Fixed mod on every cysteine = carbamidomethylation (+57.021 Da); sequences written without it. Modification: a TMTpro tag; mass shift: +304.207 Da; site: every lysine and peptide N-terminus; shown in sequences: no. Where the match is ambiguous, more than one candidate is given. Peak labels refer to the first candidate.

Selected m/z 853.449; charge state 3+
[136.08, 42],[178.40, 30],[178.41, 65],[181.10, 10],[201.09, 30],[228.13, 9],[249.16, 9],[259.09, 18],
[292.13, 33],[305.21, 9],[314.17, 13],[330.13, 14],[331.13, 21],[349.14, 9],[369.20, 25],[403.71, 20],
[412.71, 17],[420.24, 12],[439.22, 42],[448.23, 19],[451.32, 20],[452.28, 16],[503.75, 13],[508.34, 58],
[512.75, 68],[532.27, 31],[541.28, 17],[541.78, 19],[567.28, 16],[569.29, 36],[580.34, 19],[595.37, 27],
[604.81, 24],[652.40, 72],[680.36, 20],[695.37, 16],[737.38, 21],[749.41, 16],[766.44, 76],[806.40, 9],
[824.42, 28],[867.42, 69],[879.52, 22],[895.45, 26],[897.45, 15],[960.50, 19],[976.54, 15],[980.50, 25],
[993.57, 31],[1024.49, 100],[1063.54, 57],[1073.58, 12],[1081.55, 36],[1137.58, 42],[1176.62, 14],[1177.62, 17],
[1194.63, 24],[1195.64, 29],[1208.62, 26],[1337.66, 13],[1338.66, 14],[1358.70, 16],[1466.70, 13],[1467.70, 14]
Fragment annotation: 451.32 -> y1, 508.34 -> y2, 595.37 -> y3, 652.40 -> y4, 766.44 -> y5, 879.52 -> y6, 993.57 -> y7, 420.24 -> b1, 567.28 -> b2, 680.36 -> b3, 737.38 -> b4, 824.42 -> b5, 895.45 -> b6, 1024.49 -> b7, 1137.58 -> b8, 1208.62 -> b9, 1337.66 -> b10, 1466.70 -> b11, 749.41 -> y5-NH3, 976.54 -> y7-NH3, 806.40 -> b5-H2O, 960.50 -> b7-CH4SO, 1073.58 -> b8-CH4SO, 314.17 -> internal AEL, 330.13 -> internal AEE, 305.21 -> tag ion, 1338.66 -> b10 13C, 1467.70 -> b11 13C
Putative peptide: DM[+15.9949]LGSAELAEEVNLNGSGK
Confidence: 99%
PTMs: oxidation on M2
Calculated monoisotopic mass: 2557.3191 Da
Intensity explained: 44%
Cleavages seen: 18 of 18
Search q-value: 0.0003
Taxon: Homo sapiens
Specificity: one end was not made by the enzyme

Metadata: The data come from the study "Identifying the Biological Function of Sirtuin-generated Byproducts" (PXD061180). The analysed material came from Homo sapiens. HCT116 NP-40 lysates treated 30 min with 1 mM metabolite or water, heated 48-58 °C, soluble fraction pooled, SP3 trypsin/LysC digestion, TMTpro labelling, basic RP fractionation (12 fractions), nanoLC-MS/MS on Orbitrap Fusion Lumos, HCD MS2. Conditions of this sample: strain: HCT116; material: cell lysate; extract: soluble fraction after 48-58 °C heat gradient; multiplexed treatments: water control, O-acetyl-ADP-ribose, ADP-ribose, nicotinamide, NAD, AMP (1 mM each). enzyme=trypsin. Spectra were acquired by HCD fragmentation; the instrument was Orbitrap Fusion Lumos.